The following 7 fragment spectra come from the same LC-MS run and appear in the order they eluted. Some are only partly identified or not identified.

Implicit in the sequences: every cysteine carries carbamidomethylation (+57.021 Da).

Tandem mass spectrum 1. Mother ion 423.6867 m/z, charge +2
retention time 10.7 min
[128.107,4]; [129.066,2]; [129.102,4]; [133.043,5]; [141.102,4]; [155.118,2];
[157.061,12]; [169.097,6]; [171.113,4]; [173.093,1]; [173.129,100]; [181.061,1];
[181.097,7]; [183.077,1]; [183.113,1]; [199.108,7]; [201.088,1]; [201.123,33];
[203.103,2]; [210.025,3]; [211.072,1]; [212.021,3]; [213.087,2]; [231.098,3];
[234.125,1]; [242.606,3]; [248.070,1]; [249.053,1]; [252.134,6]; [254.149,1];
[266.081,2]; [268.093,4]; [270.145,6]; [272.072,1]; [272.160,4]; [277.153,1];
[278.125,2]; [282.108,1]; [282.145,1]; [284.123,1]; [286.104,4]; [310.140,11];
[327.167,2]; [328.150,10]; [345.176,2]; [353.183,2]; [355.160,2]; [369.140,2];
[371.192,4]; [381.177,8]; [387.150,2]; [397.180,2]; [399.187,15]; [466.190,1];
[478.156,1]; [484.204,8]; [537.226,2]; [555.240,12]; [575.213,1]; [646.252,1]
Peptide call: TVAPT[Dehydrated]ECS
Estimated confidence: weak
Other possibilities: TVAPTE[Dehydrated]CS (very weak)
The doubt is over which residue is modified.
Observed mass: 845.359 Da
What each peak is (first sequence): 133.043 imm. C(cam), 141.102 internal-AP-CO, 169.097 internal-AP, 171.113 internal-VA, 173.129 a2, 181.097 internal-PT[Dehydrated], 183.113 b2-H2O, 201.123 b2, 213.087 internal-T[Dehydrated]E, 234.125 internal-APT[Dehydrated]-H2O, 248.070 y2-H2O, 252.134 internal-APT[Dehydrated], 254.149 b3-H2O, 266.081 y2, 272.160 b3, 310.140 internal-PT[Dehydrated]E, 381.177 internal-APT[Dehydrated]E, 478.156 y4, 575.213 y5, 646.252 y6

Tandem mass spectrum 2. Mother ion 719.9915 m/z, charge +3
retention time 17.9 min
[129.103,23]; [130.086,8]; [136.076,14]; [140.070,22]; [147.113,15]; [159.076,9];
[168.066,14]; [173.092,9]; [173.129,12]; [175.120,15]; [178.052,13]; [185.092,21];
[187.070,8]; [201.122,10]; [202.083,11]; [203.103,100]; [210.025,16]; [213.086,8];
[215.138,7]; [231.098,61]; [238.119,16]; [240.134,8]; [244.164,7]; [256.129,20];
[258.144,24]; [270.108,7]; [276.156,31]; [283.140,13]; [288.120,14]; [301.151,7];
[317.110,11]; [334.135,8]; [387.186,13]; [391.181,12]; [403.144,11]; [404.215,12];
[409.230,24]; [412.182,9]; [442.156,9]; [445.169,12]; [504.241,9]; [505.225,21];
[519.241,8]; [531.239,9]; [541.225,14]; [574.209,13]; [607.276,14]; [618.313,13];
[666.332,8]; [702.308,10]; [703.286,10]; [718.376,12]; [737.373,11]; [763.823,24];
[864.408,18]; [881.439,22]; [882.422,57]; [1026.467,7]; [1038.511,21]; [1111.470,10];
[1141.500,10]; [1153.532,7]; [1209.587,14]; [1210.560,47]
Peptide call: ATTVTGTPCQDW[Dioxidation]AAQEPHR
Estimated confidence: weak
Other possibilities: none close
Observed mass: 2156.953 Da
What each peak is: 173.092 b2, 175.120 y1, 256.129 b3-H2O, 409.230 y3, 505.225 y8-NH3^2, 666.332 y5, 737.373 y6, 763.823 y12^2, 1026.467 y8, 1141.500 y9

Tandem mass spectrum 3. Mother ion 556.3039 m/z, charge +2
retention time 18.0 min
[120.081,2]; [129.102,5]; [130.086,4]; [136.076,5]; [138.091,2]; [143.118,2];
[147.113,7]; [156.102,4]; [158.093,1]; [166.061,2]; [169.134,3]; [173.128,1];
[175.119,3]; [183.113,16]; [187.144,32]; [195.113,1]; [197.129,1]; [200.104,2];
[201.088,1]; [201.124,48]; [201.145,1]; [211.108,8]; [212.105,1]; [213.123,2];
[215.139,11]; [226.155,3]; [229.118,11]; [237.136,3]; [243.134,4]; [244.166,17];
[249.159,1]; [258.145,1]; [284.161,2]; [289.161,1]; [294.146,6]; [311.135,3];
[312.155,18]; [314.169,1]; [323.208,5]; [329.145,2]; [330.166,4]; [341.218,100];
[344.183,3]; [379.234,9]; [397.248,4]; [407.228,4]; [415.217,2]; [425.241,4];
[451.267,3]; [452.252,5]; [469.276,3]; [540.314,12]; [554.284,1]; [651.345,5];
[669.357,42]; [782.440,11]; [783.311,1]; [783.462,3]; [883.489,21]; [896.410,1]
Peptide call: EVTIEAQPPK
Estimated confidence: very strong
Other possibilities: none close
Elemental formula: C49H82N12O17
Explained intensity: 83%
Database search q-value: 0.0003
Observed mass: 1110.593 Da
What each peak is: 129.102 y1-H2O, 130.086 y1-NH3, 147.113 y1, 187.144 internal-TI-CO, 195.113 internal-PP, 197.129 internal-TI-H2O, 200.104 internal-AQ, 201.088 internal-EA, 201.124 a2, 211.108 b2-H2O, 215.139 internal-TI, 226.155 y2-H2O, 229.118 b2, 243.134 internal-IE, 244.166 y2, 311.135 internal-EAQ-H2O, 312.155 b3-H2O, 314.169 internal-IEA, 323.208 y3-H2O, 329.145 internal-EAQ, 330.166 b3, 341.218 y3, 344.183 internal-TIE, 415.217 internal-TIEA, 425.241 b4-H2O, 451.267 y4-H2O, 452.252 y4-NH3, 469.276 y4, 540.314 y5, 554.284 b5-H2O, 651.345 y6-H2O, 669.357 y6, 782.440 y7, 883.489 y8

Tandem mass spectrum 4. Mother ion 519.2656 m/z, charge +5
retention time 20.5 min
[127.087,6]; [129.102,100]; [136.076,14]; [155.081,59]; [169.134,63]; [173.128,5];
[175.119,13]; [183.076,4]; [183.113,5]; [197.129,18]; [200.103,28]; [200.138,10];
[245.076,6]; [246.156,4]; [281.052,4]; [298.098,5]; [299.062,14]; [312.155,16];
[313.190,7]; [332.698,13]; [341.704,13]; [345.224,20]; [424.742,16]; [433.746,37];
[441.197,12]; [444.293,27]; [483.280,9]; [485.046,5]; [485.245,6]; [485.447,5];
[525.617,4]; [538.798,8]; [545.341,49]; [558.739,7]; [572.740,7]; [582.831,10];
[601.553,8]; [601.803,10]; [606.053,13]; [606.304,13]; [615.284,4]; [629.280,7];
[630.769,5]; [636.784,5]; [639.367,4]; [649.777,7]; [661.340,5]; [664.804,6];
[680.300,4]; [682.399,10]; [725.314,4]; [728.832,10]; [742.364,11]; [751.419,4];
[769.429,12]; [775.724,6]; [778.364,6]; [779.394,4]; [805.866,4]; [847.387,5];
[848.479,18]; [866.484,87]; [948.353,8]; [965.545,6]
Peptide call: no confident match
Observed mass: 2591.292 Da

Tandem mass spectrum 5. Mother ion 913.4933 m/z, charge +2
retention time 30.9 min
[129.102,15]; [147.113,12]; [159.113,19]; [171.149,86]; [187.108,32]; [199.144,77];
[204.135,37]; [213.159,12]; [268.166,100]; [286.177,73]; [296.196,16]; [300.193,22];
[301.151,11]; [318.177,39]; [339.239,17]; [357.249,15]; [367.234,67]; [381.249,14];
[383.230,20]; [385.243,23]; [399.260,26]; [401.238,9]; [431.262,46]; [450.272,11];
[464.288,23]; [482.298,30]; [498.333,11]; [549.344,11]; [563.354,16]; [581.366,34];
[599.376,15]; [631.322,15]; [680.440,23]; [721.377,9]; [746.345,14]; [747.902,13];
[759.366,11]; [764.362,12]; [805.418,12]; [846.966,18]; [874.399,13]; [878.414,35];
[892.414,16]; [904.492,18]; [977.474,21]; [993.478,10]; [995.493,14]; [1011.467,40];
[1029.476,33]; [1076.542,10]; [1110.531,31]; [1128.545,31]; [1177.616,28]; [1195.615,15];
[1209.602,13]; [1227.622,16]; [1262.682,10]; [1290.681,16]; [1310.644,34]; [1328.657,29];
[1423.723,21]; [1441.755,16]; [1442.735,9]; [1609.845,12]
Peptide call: VVSVLTVVHQDW[Dioxidation]LNGK
Estimated confidence: strong
Other possibilities: none close
Elemental formula: C82H132N22O25
Explained intensity: 74%
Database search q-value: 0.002
Observed mass: 1824.972 Da
What each peak is: 129.102 y1-H2O, 147.113 y1, 171.149 a2, 187.108 y2-NH3, 199.144 b2, 204.135 y2, 213.159 internal-VL, 268.166 b3-H2O, 286.177 b3, 300.193 internal-SVL, 301.151 y3-NH3, 318.177 y3, 357.249 a4, 367.234 b4-H2O, 385.243 b4, 399.260 internal-VSVL, 401.238 internal-SVLT, 431.262 y4, 498.333 b5, 581.366 b6-H2O, 599.376 b6, 680.440 b7-H2O, 721.377 y12^2, 746.345 y6-H2O, 764.362 y6, 805.418 y14-H2O^2, 874.399 y7-H2O, 892.414 y7, 904.492 prec-H2O^2, 1011.467 y8-H2O, 1029.476 y8, 1110.531 y9-H2O, 1128.545 y9, 1209.602 y10-H2O, 1227.622 y10, 1310.644 y11-H2O, 1328.657 y11, 1423.723 y12-H2O, 1441.755 y12, 1609.845 y14-H2O

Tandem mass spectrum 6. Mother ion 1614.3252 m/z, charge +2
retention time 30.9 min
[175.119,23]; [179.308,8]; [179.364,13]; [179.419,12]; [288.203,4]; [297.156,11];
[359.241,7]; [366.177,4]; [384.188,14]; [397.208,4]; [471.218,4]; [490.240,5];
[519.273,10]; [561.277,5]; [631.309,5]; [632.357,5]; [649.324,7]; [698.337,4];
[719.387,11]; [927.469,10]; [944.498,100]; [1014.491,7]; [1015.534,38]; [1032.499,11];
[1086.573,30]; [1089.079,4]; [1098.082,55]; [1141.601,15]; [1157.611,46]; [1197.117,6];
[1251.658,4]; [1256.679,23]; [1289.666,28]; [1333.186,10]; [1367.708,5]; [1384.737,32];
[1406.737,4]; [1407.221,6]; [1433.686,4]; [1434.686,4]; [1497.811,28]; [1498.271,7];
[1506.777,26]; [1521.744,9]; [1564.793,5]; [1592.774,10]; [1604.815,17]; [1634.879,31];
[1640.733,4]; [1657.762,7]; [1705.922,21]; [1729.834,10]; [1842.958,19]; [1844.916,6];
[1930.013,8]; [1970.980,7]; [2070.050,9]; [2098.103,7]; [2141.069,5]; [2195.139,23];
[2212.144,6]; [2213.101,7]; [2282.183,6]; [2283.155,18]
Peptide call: VDLSFSPAQSPPASHAHLQVAAAPQSLCALR as its M+1 isotope
Estimated confidence: very strong
Other possibilities: none close
Elemental formula: C141H224N42O43S
Explained intensity: 90%
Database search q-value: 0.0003
Observed mass: 3226.636 Da (M+1 peak)
What each peak is: 175.119 y1, 288.203 y2, 297.156 internal-PAQ, 359.241 y3, 384.188 internal-SPAQ, 397.208 b4-H2O, 490.240 internal-PPASH, 519.273 y4, 561.277 internal-PPASHA, 631.309 b6-H2O, 632.357 y5, 649.324 b6, 719.387 y6, 927.469 b9-H2O, 944.498 y8, 1014.491 b10-H2O, 1015.534 y9, 1032.499 b10, 1086.573 y10, 1089.079 y21-H2O^2, 1098.082 y21^2, 1141.601 y22^2, 1157.611 y11, 1197.117 y23-NH3^2, 1256.679 y12, 1289.666 y25^2, 1333.186 y26^2, 1367.708 y13-NH3, 1384.737 y13, 1406.737 y27^2, 1497.811 y14, 1498.271 y29-NH3^2, 1506.777 y29^2, 1521.744 b15, 1592.774 b16, 1604.815 prec-H2O^2, 1634.879 y15, 1705.922 y16, 1729.834 b17, 1842.958 y17, 1930.013 y18, 1970.980 b19, 2070.050 b20, 2098.103 y20, 2141.069 b21, 2195.139 y21, 2212.144 b22, 2282.183 y22, 2283.155 b23

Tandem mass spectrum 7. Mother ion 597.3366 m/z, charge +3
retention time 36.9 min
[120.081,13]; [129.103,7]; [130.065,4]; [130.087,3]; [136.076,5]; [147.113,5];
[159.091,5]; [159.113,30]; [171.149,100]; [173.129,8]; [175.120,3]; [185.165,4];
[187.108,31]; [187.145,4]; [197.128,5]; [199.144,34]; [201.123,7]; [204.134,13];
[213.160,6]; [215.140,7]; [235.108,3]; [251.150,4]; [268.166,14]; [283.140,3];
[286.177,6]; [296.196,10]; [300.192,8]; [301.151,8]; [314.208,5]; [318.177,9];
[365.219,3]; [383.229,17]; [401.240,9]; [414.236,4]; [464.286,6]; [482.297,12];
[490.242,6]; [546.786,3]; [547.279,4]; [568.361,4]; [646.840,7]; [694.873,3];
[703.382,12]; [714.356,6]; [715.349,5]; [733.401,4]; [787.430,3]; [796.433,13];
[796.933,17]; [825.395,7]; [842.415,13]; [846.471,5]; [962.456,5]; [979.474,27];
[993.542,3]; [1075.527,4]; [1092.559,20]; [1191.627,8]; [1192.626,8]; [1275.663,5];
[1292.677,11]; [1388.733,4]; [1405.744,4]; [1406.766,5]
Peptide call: VVSVLTVLHQD[Dehydrated]WLNGK
Estimated confidence: strong
Other possibilities: none close
Elemental formula: C83H132N22O22
Explained intensity: 78%
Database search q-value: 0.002
Observed mass: 1788.988 Da
What each peak is: 129.103 y1-H2O, 130.087 y1-NH3, 147.113 y1, 159.091 imm. W, 171.149 a2, 173.129 internal-TV-CO, 185.165 internal-VL-CO, 187.108 y2-NH3, 187.145 internal-LT-CO, 197.128 internal-LT-H2O, 199.144 b2, 201.123 internal-TV, 204.134 y2, 213.160 internal-VL, 215.140 internal-LT, 251.150 internal-LH, 268.166 b3-H2O, 286.177 b3, 296.196 internal-VLT-H2O, 300.192 internal-SVL, 301.151 y3-NH3, 314.208 internal-VLT, 318.177 y3, 401.240 internal-SVLT, 414.236 y4-NH3, 490.242 y8^2, 546.786 y9^2, 646.840 y11^2, 694.873 y12-NH3^2, 703.382 y12^2, 714.356 y6, 787.430 y14-H2O^2, 796.433 y14^2, 796.933 y14^2+i, 825.395 y7-NH3, 842.415 y7, 962.456 y8-NH3, 979.474 y8, 1075.527 y9-NH3, 1092.559 y9, 1191.627 y10, 1192.626 y10+i, 1292.677 y11, 1388.733 y12-NH3

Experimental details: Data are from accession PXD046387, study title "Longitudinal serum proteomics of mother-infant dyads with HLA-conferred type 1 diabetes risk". Material from Homo sapiens was analysed. Serum proteomes were profiled longitudinally in mother-infant dyads with HLA-conferred type 1 diabetes susceptibility, where infants were weaned to extensively hydrolyzed or regular infant formula. Maternal samples were taken in pregnancy, at delivery and postpartum, and infant samples from cord blood onward, to study feeding effects, dyad correlations and perinatal and age-related changes. Sample details: material: serum; clinical group: HLA-conferred type 1 diabetes risk; time: time of delivery. The enzyme used for digestion was trypsin. Measured on Q Exactive HF (HCD).